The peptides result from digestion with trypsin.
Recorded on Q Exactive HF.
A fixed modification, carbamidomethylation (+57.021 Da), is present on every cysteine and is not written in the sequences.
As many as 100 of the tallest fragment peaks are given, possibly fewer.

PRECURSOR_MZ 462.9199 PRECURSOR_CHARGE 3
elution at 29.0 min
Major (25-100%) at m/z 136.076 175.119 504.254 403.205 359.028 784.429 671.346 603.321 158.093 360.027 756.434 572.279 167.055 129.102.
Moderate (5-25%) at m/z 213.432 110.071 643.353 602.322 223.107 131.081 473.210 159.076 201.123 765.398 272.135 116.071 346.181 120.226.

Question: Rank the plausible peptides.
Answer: SNDRVVLVTGGNR, almost certain

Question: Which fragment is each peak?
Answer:
175.119  y1
346.181  y3
403.205  y4
504.254  y5
603.321  y6
473.210  b4
572.279  b5
671.346  b6
784.429  b7
158.093  y1-NH3
272.135  y2-NH3
643.353  a6
756.434  a7
131.081  int TG-CO
159.076  int TG
201.123  int VT